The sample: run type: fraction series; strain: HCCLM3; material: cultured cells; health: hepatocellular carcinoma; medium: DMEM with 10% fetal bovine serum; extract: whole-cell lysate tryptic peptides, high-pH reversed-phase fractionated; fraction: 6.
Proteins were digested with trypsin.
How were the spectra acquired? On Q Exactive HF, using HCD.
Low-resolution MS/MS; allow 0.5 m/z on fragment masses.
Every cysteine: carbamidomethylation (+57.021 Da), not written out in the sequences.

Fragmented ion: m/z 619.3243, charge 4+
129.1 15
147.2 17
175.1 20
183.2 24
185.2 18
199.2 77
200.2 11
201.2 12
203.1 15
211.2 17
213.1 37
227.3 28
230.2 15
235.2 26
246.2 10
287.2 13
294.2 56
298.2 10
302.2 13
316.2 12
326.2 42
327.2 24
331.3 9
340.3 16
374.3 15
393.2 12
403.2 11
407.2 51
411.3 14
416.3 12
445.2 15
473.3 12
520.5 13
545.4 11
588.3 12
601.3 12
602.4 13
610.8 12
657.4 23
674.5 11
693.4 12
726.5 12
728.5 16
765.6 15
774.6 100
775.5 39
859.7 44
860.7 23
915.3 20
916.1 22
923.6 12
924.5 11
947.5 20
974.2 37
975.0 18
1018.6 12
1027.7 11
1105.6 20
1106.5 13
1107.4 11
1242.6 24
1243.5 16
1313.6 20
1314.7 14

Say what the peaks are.
175.1 y1 | 199.2 a2 | 227.3 b2 | 416.3 y3 | 545.4 y4 | 601.3 b17+++ or a6 | 657.4 y11++ or y5-NH3 | 674.5 y5 | 774.6 y13++ | 859.7 y15++ | 923.6 y16++ | 947.5 y7 | 974.2 y17++ | 1018.6 y8 | 1105.6 y9 | 1106.5 y9 M+1 | 1242.6 y10 | 1243.5 y10 M+1 | 1313.6 y11 | 1314.7 y11 M+1

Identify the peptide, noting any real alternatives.
ILSDVTQGLPHAHSACLEELKR 0.99

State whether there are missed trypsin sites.
Number missed: 1, directly after K21.